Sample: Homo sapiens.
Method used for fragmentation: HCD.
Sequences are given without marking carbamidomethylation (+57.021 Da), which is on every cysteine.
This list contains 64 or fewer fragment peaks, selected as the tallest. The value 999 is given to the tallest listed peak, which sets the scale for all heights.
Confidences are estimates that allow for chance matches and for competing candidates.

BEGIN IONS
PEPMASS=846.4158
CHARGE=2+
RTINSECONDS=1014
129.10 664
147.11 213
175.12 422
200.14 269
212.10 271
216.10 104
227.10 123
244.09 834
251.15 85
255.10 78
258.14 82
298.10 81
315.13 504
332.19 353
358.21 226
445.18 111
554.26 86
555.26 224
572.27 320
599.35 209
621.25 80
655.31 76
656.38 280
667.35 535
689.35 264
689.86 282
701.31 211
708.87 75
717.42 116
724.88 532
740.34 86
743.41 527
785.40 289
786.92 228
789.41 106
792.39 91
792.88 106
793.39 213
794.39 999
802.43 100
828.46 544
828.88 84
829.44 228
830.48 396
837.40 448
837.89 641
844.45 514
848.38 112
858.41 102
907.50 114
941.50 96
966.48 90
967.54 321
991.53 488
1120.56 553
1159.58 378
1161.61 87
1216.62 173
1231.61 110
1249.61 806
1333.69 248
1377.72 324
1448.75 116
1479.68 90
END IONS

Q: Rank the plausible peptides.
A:
- NEAKEEFTSGGPLGQK (confidence 0.99)

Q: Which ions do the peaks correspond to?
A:
147.11	y1
332.19	y3
599.35	y6
656.38	y7
743.41	y8
844.45	y9
991.53	y10
1120.56	y11
1249.61	y12
1377.72	y13
689.35	y13²⁺
1448.75	y14
724.88	y14²⁺
244.09	b2
315.13	b3
572.27	b5
701.31	b6
848.38	b7
129.10	y1-H2O
258.14	y2-NH3
1231.61	y12-H2O
298.10	b3-NH3
554.26	b5-H2O
216.10	a2
200.14	int. AK
212.10	int. GGP

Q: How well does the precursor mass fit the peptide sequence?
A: A theoretical m/z of 846.4154 puts the error at +0.5 ppm.

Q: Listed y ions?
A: y1, y3, y6, y7, y8, y9, y10, y11, y12, y13 and y14.

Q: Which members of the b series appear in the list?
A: b2, b3, b5, b6 and b7.